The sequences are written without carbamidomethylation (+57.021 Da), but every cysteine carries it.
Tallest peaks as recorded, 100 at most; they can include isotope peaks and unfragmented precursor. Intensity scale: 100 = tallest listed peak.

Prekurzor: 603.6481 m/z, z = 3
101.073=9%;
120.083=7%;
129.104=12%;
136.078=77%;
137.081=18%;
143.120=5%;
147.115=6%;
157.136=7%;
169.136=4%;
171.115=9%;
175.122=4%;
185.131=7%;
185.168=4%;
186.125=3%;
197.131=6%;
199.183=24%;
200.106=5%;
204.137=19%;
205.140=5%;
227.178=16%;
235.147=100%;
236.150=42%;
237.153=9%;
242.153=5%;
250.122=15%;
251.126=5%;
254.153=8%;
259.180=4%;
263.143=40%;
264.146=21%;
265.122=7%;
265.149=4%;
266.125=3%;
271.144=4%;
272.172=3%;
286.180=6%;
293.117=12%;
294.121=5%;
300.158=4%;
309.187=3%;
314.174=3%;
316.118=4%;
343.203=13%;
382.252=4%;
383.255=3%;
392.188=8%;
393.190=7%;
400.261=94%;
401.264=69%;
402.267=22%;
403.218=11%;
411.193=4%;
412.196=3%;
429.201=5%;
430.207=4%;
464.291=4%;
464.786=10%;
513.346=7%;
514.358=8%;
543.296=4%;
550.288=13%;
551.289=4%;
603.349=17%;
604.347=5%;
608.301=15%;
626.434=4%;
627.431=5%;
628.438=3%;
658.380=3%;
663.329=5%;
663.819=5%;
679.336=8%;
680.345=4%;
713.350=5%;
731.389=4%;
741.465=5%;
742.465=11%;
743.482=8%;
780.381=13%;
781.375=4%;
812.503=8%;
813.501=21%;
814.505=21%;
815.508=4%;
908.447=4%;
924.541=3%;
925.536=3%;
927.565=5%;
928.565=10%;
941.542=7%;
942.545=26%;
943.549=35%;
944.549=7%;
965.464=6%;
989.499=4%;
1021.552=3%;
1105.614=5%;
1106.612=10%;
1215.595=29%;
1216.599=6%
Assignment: MKETLQLGQTEFPMR, fairly confident
Modified residues: none; Precursor error: +14.6 ppm; Cleavages seen: 8 of 14; From protein: Isoleucine--tRNA ligase (ileS, A0AAW9KAK8); Protein's organism: Carnobacterium maltaromaticum; Stretches of unproven order: M1-Q6, P13-M14
Peak assignments:
* 101.073 = immonium Q
* 120.083 = immonium F
* 175.122 = y1
* 403.218 = y3
* 550.288 = y4
* 551.289 = y4 iso1
* 679.336 = y5
* 680.345 = y5 iso1
* 731.389 = b6
* 780.381 = y6
* 908.447 = y7
* 965.464 = y8
Probable co-eluting peptide: VYEADLIPVGK (2+), giving y1 147.115, y2 204.137, b2 263.143, b3 392.188, y4 400.261, y5 513.346, y6 626.434, y7 741.465, y8 812.503, y9 941.542

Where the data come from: Conditions of this sample: material: bacterial cells; medium: meat simulation medium; time: exponential growth phase. Proteins were proteolysed with trypsin. The peptide ions were fragmented by HCD; the mass spectrometer was Q Exactive HF-X.